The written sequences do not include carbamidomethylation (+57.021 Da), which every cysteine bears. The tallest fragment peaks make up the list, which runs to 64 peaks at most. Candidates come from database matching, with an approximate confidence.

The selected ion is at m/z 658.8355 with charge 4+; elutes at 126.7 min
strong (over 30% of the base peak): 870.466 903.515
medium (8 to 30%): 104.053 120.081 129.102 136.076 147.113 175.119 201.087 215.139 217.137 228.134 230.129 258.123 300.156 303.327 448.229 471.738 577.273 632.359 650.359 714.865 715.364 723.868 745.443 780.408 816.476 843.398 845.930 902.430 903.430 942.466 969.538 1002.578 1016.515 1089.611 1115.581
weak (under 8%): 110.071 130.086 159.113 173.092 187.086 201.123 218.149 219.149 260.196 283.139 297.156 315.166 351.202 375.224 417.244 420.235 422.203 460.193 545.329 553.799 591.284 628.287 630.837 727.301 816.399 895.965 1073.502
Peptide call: AWDKDVQVMIEGPGHVPINEIER (prob. 99%)
PTMs: none; Calculated monoisotopic mass: 2631.3115 Da; Matched intensity: 47%; Bond coverage: 11 of 22; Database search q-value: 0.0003; Source protein: Phosphomethylpyrimidine synthase (thiC, B9L811); Observed mass: 2631.313 Da
Fragment ions:
ion	m/z
M immonium	104.053
H immonium	110.071
y1	175.119
int(VQ)	228.134
a2	230.129
b2	258.123
int(IEG)	300.156
y3	417.244
b7++	422.203
b8++	471.738
y9++	553.799
y11++	630.837
y13-H2O++	714.865
y13-H2O++ iso1	715.364
y13++	723.868
y14++	780.408
b7	843.398
y15++	845.930
y7	870.466
b8	942.466
y8	969.538
b9	1073.502

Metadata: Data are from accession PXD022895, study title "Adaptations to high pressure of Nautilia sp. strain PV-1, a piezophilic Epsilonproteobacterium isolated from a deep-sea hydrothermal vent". The sample was taken from Nautilia sp. PV-1. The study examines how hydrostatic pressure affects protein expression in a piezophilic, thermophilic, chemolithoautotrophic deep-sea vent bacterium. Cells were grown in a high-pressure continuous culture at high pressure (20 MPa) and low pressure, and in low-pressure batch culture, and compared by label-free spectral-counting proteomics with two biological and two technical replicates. Sample details: strain: PV-1; material: cells; genome: NZ_CP026530. The protein sample was treated with trypsin for digestion. Instrument | Q Exactive HF.